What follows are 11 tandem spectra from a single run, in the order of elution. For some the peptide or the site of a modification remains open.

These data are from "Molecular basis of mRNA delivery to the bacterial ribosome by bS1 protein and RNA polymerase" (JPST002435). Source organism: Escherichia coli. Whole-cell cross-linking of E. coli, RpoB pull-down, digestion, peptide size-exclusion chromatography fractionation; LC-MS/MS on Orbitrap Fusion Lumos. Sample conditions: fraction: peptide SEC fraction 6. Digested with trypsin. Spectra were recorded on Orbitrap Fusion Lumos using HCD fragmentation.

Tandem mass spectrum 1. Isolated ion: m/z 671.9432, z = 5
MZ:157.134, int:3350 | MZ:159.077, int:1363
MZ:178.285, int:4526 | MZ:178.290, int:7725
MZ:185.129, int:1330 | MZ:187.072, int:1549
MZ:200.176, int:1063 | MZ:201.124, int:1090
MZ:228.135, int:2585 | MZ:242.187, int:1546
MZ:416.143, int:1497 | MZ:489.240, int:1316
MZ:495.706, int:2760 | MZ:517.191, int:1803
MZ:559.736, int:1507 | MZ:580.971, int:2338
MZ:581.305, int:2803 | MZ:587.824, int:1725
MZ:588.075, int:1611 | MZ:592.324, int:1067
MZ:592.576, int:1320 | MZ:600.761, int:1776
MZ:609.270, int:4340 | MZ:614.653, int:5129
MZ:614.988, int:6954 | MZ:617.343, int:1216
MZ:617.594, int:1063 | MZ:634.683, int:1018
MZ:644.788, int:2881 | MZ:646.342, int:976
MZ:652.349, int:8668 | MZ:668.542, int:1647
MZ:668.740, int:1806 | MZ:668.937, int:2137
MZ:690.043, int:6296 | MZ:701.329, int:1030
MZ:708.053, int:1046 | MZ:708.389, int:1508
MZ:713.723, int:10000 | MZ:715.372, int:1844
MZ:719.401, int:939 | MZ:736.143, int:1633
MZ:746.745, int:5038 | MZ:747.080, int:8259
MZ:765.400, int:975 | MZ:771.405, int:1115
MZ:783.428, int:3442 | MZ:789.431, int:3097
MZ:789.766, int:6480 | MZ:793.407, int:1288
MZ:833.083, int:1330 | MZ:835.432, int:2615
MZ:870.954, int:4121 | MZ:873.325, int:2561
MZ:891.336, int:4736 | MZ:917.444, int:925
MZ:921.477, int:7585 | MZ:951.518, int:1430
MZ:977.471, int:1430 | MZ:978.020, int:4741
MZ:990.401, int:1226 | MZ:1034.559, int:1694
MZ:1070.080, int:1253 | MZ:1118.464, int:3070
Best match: DANDTGSTEVQVALLTAQIN[Ammonia-loss]HLQGHFAEHKK
Conf.: outside chance, 20%
Competing matches: DANDTGSTEVQVALLTAQINHLQ[Ammonia-loss]GHFAEHKK [outside chance, 5%]; something unlisted [favoured, 75%]
Explained peaks under the best match:
771.41 y13^2
835.43 y14^2
870.95 y15^2
580.97 y15^3
921.48 y16^2
614.65 y16^3
978.02 y17^2
652.35 y17^3
1034.56 y18^2
690.04 y18^3
1070.08 y19^2
713.72 y19^3
746.75 y20^3
789.43 y21^3
187.07 b2
416.14 b4
517.19 b5
891.34 b9
990.40 b10
1118.46 b11
873.33 b9-H2O
159.08 a2
668.54 parent-NH3^5
157.13 internal-AL-CO
185.13 internal-AL
228.14 internal-VQ
581.31 y15^3 isotope
614.99 y16^3 isotope
668.74 parent-NH3^5 isotope
668.94 parent-NH3^5 2nd isotope
747.08 y20^3 isotope
789.77 y21^3 isotope

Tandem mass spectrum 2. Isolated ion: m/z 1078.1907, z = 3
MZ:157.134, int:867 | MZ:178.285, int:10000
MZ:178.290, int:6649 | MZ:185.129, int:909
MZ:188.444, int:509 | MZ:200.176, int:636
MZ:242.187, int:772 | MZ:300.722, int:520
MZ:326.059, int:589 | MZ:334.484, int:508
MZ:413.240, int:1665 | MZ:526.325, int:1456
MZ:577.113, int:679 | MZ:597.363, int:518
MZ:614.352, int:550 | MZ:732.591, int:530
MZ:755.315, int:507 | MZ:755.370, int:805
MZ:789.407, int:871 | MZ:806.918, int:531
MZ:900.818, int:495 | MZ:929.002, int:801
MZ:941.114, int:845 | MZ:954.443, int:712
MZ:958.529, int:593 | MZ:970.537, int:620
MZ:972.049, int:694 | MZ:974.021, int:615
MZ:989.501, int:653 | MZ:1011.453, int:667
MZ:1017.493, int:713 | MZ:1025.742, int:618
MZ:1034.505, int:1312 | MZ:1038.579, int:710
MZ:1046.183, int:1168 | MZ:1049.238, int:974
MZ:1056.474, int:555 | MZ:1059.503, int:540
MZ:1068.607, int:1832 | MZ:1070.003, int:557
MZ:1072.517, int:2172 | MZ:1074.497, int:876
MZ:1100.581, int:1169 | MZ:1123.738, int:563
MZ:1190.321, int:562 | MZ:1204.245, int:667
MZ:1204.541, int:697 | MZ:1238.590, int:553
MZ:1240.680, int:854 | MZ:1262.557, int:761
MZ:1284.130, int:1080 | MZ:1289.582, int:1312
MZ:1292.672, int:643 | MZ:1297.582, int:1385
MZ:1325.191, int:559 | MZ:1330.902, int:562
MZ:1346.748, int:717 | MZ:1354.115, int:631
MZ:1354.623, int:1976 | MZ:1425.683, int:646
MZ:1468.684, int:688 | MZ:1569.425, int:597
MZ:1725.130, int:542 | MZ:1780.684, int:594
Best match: ALLDILADEKEN[Deamidated]GPEDTTQDDDMKQSIVK
Conf.: outside chance, 30%
Competing matches: ALLDILADEKENGPEDTTQDDDMKQ[Deamidated]SIVK [outside chance, 15%]; ALLDILADEKENGPEDTTQ[Deamidated]DDDMKQSIVK [outside chance, 10%]; something unlisted [uncertain, 45%]
Explained peaks under the best match:
1011.45 y18^2
1204.54 y21^2
1297.58 y23^2
1354.12 y24^2
185.13 b2
413.24 b4
526.33 b5
157.13 a2
1072.52 parent-NH3^3
1354.62 y24^2 isotope

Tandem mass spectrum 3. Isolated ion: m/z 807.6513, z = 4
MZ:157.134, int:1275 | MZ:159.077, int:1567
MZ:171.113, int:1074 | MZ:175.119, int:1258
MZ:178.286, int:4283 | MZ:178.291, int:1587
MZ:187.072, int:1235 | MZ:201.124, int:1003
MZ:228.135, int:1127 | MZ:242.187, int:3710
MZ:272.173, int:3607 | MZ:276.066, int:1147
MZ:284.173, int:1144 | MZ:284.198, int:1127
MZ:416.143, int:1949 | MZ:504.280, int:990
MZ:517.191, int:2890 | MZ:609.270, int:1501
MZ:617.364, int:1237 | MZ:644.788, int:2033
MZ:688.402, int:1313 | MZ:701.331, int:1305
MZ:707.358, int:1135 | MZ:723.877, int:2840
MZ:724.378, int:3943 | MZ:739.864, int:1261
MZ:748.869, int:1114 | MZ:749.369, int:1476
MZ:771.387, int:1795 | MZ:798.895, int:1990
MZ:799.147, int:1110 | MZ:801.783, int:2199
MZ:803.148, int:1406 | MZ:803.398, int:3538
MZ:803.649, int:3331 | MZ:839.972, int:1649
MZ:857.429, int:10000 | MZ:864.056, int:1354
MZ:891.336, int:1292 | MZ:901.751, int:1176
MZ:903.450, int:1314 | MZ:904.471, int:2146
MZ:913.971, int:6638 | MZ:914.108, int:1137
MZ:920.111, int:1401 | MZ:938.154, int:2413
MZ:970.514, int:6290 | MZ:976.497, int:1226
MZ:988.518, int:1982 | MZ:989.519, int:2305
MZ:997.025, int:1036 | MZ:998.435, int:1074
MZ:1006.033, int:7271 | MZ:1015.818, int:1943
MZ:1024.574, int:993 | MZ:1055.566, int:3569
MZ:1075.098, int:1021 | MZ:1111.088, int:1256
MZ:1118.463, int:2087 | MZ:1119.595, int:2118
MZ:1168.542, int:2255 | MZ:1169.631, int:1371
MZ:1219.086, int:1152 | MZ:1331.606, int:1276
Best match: DANDTGSTEVQVALLTAQIN[Ammonia-loss]HLQGHFAEHK
Conf.: outside chance, 25%
Competing matches: DANDTGSTEVQVALLTAQINHLQ[Ammonia-loss]GHFAEHK [outside chance, 5%]; something unlisted [favoured, 70%]
Explained peaks under the best match:
284.17 y2
707.36 y12^2
771.39 y13^2
857.43 y15^2
913.97 y16^2
970.51 y17^2
1006.03 y18^2
1055.57 y19^2
1119.60 y20^2
904.47 y25^3
938.15 y26^3
976.50 y27^3
187.07 b2
416.14 b4
517.19 b5
891.34 b9
1118.46 b11
997.03 y18-H2O^2
1111.09 y20-NH3^2
159.08 a2
803.15 parent-H2O^4
803.40 parent-NH3^4
171.11 internal-VA
228.14 internal-VQ
284.20 internal-VAL
803.65 parent-NH3^4 isotope

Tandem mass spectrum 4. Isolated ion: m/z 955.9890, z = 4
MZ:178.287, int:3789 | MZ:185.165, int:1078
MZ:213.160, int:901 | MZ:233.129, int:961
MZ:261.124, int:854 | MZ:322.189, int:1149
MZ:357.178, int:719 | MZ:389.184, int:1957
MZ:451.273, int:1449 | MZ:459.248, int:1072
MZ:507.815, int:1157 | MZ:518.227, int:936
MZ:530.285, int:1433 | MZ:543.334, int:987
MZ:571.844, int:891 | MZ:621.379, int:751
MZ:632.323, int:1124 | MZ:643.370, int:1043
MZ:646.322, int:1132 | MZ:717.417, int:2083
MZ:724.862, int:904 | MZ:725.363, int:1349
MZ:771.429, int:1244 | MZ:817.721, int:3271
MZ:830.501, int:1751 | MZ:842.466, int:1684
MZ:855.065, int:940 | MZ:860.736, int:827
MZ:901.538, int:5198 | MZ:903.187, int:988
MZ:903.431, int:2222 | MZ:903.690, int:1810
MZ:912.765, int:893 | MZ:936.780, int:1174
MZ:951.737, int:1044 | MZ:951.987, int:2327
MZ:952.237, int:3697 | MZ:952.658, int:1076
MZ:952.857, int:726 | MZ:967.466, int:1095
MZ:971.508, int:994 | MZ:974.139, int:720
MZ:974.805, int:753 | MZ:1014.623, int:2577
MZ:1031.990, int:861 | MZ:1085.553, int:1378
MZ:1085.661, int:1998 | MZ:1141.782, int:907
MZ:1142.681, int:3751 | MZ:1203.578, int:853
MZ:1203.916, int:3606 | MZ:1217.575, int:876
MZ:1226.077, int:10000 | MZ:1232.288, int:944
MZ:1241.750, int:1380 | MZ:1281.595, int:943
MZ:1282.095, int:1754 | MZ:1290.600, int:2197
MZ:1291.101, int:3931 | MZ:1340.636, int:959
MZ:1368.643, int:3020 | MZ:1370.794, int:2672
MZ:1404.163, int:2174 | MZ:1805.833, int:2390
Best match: KTSSLSILAIAGVEPYQEKPGEE[Methyl]YMNEAQLAHFR
Conf.: uncertain, 45%
Competing matches: KTSSLSILAIAGVEPYQEKPGE[Methyl]EYMNEAQLAHFR [uncertain, 40%]; something unlisted [outside chance, 15%]
Explained peaks under the best match:
322.19 y2
459.25 y3
530.29 y4
643.37 y5
771.43 y6
842.47 y7
971.51 y8
1085.55 y9
1805.83 y15
967.47 y16^2
1031.99 y17^2
1226.08 y20^2
817.72 y20^3
1290.60 y21^2
860.74 y21^3
1368.64 y23^2
912.77 y23^3
1404.16 y24^2
974.14 y25^3
717.42 b7
830.50 b8
901.54 b9
451.27 b9^2
1014.62 b10
507.82 b10^2
1085.66 b11
543.33 b11^2
1142.68 b12
571.84 b12^2
1241.75 b13
621.38 b13^2
1370.79 b14
1217.58 y20-NH3^2
1281.60 y21-H2O^2
1282.10 y21-NH3^2
951.74 parent-NH3^4
233.13 internal-PY-CO
261.12 internal-PY
357.18 internal-AGVE
389.18 internal-PYQ
518.23 internal-EPYQ
646.32 internal-PYQEK
951.99 parent-NH3^4 isotope
952.24 parent-NH3^4 2nd isotope
1291.10 y21^2 isotope

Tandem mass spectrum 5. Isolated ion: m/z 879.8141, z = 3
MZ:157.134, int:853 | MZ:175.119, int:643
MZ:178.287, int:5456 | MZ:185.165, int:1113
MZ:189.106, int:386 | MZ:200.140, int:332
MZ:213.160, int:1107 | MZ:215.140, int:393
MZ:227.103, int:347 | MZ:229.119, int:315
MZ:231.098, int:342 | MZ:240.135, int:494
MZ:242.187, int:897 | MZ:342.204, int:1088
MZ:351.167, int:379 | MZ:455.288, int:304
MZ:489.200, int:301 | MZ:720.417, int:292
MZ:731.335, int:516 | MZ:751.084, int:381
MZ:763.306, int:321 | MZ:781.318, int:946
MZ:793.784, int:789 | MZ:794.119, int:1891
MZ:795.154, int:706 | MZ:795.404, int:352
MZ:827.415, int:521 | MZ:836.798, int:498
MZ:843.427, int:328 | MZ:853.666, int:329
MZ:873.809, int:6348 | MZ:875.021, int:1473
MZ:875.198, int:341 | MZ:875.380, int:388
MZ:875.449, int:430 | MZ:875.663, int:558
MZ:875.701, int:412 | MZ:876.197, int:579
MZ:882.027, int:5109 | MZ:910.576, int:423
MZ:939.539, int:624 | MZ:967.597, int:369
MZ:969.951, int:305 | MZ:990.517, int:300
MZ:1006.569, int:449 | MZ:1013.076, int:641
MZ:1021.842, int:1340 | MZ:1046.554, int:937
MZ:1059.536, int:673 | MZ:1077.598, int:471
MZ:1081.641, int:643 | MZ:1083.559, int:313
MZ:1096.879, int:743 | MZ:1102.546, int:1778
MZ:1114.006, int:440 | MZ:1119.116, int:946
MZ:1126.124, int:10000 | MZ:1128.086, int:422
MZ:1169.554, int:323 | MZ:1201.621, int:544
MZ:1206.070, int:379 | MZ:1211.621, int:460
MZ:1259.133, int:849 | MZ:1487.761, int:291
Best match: EEKPEFDPILLRPVDDLE[Methyl]LTVR
Conf.: outside chance, 15%
Competing matches: EEKPEFDPILLR[Methyl]PVDDLELTVR [outside chance, 10%]; EEKPEFDPILLRPVD[Methyl]DLELTVR [outside chance, 5%]; EEKPEFDPILLRPVDD[Methyl]LELTVR [outside chance, 5%]; something unlisted [favoured, 65%]
Explained peaks under the best match:
175.12 y1
720.42 y12^2
882.03 y15^2
939.54 y16^2
1013.08 y17^2
1077.60 y18^2
1126.12 y19^2
751.08 y19^3
793.78 y20^3
836.80 y21^3
875.38 b7
231.10 a2
873.81 parent-H2O^3
489.20 internal-PEFD
794.12 y20^3 isotope

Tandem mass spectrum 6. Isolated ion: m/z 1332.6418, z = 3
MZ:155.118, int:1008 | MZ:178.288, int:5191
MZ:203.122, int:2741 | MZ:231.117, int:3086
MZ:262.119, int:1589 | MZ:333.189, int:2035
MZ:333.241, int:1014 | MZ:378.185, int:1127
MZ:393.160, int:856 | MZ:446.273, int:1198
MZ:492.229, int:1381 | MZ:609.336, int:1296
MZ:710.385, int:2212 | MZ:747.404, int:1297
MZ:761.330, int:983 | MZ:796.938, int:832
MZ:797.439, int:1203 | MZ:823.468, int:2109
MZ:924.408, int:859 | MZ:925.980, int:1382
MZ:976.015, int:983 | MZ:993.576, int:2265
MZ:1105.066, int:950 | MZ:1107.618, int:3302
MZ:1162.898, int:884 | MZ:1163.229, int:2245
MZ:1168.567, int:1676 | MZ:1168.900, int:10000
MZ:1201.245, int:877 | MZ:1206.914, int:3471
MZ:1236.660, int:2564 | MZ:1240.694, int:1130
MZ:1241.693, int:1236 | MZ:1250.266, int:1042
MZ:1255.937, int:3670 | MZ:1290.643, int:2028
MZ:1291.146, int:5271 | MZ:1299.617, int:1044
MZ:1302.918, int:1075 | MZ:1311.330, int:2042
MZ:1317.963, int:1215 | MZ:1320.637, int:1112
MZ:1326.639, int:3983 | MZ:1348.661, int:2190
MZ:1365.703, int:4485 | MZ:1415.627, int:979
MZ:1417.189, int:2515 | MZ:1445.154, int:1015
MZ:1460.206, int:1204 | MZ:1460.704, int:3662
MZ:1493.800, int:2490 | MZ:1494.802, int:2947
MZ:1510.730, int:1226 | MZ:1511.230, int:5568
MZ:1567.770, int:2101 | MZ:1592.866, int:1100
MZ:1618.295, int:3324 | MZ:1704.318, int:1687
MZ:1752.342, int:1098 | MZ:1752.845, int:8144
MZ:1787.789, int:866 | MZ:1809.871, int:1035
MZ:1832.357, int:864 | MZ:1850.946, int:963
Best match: VMFNPGDTITSHDGWQ[Deamidated]MQVEEVKEENGLLTYIGTR
Conf.: probable, 95%
Competing matches: n/a
Order not fixed by the main ion series: G6-D7, G14-Q16, M17-V19, G27-L28, G33-R35
Explained peaks:
333.19 y3
446.27 y4
609.34 y5
710.39 y6
823.47 y7
993.58 y9
1107.62 y10
1236.66 y11
1365.70 y12
1493.80 y13
747.40 y13^2
1592.87 y14
796.94 y14^2
1850.95 y16
925.98 y16^2
1105.07 y19^2
1291.15 y22^2
1348.66 y23^2
1417.19 y24^2
1460.70 y25^2
1511.23 y26^2
1567.77 y27^2
1618.30 y28^2
1704.32 y30^2
1752.85 y31^2
1809.87 y32^2
1206.91 y32^3
1255.94 y33^3
1299.62 y34^3
231.12 b2
378.19 b3
492.23 b4
761.33 b7
1415.63 b13
1787.79 b16
1445.15 b25^2
1832.36 b32^2
203.12 a2
1326.64 parent-H2O^3
262.12 internal-FN
393.16 internal-MFN
797.44 y14^2 isotope
1494.80 y13 isotope

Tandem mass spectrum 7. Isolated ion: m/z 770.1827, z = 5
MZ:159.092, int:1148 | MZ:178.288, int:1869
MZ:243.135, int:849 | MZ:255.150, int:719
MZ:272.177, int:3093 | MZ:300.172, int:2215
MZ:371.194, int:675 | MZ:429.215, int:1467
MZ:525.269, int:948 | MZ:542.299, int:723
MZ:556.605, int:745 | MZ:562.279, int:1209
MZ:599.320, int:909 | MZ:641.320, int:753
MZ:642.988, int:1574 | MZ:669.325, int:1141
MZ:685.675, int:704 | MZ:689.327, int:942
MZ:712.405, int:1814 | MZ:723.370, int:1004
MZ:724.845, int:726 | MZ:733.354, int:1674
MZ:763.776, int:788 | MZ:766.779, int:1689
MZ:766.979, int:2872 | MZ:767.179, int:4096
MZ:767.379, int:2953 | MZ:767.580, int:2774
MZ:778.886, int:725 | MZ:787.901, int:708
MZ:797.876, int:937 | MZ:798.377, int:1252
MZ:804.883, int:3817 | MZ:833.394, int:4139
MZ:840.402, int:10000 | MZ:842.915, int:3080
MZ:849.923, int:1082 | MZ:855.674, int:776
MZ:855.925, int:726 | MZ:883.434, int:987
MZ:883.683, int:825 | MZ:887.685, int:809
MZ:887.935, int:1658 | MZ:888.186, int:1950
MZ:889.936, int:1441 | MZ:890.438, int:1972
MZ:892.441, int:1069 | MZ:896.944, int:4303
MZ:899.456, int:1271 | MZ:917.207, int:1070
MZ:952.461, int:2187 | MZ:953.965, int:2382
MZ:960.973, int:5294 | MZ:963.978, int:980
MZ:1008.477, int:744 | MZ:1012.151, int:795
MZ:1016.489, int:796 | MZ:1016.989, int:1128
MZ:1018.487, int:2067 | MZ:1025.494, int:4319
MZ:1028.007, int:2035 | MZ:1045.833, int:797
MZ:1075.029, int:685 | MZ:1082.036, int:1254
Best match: WLELGLTDEEKQNQLEQLAE[Methyl]QYDELKHEFEK
Conf.: favoured, 75%
Competing matches: WLELGLTDEEKQNQLE[Methyl]QLAEQYDELKHEFEK [outside chance, 5%]; something unlisted [outside chance, 20%]
Explained peaks under the best match:
689.33 y5
669.33 y10^2
733.35 y11^2
804.88 y12^2
840.40 y13^2
896.94 y14^2
960.97 y15^2
1025.49 y16^2
1082.04 y17^2
1012.15 y24^3
1045.83 y25^3
300.17 b2
429.22 b3
542.30 b4
599.32 b5
712.41 b6
778.89 b13^2
842.92 b14^2
899.46 b15^2
963.98 b16^2
1028.01 b17^2
724.85 y11-NH3^2
887.94 y14-H2O^2
952.46 y15-NH3^2
1016.49 y16-H2O^2
1016.99 y16-NH3^2
272.18 a2
766.78 parent-NH3^5
243.14 internal-LE
371.19 internal-QLE
159.09 imm W
766.98 parent-NH3^5 isotope
767.18 parent-NH3^5 2nd isotope
767.38 parent-NH3^5 3rd isotope

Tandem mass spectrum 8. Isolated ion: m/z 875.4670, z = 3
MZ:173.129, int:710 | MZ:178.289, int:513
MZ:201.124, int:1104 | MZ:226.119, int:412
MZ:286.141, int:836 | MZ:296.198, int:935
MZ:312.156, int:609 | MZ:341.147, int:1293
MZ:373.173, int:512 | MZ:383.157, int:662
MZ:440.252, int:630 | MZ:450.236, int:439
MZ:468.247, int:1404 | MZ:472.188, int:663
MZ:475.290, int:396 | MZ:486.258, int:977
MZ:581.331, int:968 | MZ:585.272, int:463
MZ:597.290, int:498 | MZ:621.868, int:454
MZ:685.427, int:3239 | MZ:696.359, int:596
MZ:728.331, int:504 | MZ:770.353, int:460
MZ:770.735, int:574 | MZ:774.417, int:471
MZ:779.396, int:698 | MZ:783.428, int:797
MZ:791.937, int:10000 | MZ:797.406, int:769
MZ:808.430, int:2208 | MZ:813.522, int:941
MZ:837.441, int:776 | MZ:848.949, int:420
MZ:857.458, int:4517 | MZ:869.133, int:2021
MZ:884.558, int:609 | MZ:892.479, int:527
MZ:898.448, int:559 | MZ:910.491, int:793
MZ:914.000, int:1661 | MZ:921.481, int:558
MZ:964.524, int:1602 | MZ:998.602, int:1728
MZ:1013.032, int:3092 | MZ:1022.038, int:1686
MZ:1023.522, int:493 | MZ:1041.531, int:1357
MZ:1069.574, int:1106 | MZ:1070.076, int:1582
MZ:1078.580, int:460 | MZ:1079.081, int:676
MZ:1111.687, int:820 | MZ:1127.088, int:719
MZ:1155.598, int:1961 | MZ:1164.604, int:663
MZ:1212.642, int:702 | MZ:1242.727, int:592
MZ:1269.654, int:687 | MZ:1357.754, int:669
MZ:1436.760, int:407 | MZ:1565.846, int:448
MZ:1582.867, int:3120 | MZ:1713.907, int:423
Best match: unidentified

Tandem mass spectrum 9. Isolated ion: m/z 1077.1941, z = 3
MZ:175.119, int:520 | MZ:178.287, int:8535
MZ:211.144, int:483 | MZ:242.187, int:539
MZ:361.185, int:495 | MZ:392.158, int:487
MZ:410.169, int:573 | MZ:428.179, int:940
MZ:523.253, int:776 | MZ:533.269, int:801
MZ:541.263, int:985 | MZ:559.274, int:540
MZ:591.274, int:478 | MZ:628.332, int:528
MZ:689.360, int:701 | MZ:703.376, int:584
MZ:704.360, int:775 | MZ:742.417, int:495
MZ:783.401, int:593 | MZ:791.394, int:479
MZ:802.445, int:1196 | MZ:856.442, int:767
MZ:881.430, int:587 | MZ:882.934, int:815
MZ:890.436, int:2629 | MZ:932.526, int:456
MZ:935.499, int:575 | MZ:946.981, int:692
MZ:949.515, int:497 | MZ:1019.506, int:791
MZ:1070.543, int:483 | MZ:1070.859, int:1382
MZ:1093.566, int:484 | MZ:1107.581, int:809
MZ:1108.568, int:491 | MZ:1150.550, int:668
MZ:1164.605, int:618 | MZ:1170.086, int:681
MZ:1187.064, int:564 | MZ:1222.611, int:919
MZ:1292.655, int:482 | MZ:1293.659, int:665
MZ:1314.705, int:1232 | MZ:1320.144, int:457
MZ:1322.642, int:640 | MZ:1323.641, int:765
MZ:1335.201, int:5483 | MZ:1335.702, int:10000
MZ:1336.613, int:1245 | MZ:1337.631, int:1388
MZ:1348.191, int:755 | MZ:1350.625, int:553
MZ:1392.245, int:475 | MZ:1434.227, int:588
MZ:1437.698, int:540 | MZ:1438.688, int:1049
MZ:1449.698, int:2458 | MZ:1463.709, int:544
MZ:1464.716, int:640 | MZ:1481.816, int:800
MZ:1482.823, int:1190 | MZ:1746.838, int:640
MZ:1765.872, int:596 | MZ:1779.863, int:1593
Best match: no confident match

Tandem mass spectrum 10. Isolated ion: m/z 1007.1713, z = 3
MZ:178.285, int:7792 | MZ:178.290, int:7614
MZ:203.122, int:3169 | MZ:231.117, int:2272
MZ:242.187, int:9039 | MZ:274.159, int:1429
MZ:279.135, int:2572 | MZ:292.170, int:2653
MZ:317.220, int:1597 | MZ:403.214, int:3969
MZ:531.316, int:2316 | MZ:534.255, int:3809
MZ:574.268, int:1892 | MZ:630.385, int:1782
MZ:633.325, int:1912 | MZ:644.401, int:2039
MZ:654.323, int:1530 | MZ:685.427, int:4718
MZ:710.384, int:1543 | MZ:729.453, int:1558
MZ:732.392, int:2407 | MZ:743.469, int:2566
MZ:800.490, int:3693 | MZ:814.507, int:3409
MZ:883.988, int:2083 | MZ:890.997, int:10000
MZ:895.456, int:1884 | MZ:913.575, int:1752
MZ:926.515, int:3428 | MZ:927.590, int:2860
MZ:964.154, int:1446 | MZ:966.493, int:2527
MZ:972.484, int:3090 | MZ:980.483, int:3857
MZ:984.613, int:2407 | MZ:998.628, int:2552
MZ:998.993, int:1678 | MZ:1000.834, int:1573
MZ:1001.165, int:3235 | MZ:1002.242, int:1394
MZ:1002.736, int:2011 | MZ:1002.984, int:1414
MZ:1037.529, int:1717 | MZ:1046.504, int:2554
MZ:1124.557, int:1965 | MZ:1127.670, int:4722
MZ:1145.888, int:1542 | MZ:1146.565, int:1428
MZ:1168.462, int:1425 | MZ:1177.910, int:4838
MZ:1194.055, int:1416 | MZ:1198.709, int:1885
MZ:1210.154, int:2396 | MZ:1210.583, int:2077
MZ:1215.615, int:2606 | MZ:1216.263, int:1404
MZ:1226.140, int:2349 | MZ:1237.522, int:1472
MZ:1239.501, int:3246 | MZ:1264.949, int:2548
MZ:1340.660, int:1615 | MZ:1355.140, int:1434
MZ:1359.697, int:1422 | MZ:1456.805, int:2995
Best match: GM[Oxidation]NTAVGDEGGYAPNLGSNAEALAVIAE[Methyl]AVK
Conf.: outside chance, 35%
Competing matches: something unlisted [favoured, 65%]
Explained peaks:
317.22 y3
531.32 y5
644.40 y6
743.47 y7
814.51 y8
927.59 y9
998.63 y10
1127.67 y11
1198.71 y12
1456.81 y15
891.00 y18^2
926.52 y19^2
1215.62 y25^2
1168.46 b12
1239.50 b13
1001.17 parent-H2O^3

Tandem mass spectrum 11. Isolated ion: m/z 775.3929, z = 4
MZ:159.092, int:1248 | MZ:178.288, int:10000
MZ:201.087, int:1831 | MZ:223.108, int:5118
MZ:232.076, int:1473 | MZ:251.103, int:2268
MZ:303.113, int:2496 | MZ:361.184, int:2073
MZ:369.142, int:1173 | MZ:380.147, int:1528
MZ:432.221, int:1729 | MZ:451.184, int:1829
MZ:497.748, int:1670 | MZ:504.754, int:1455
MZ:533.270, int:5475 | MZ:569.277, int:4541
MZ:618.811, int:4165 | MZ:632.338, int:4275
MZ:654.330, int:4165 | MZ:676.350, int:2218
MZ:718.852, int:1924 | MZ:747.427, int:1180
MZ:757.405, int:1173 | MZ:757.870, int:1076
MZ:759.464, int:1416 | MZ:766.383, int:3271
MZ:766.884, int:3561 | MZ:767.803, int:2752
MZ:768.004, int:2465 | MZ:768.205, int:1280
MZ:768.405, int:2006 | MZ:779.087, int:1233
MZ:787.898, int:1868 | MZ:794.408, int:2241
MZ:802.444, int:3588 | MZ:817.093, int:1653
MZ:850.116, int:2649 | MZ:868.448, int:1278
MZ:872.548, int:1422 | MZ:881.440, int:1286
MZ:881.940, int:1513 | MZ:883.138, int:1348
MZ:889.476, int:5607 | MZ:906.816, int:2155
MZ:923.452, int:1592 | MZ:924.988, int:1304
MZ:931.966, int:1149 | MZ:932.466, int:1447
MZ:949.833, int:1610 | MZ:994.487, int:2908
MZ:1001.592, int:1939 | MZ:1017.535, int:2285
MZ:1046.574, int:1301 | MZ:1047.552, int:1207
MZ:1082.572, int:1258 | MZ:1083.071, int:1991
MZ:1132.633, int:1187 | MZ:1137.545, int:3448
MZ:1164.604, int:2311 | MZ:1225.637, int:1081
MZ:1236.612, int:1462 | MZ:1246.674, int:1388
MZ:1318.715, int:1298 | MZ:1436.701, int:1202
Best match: HE[Methyl]IISEAEAE[Methyl]VAEIQEQFQSGLVTAGER
Conf.: uncertain, 40%
Competing matches: HEIISE[Methyl]AEAE[Methyl]VAEIQEQFQSGLVTAGER [uncertain, 40%]; something unlisted [outside chance, 20%]
Explained peaks under the best match:
361.18 y3
432.22 y4
533.27 y5
632.34 y6
802.44 y8
889.48 y9
1017.54 y10
1164.60 y11
931.97 y17^2
794.41 b7
923.45 b8
994.49 b9
497.75 b9^2
1137.55 b10
569.28 b10^2
1236.61 b11
618.81 b11^2
654.33 b12^2
1436.70 b13
718.85 b13^2
766.38 b14-H2O^2
201.09 internal-EA
766.88 b14-H2O^2 isotope
932.47 y17^2 isotope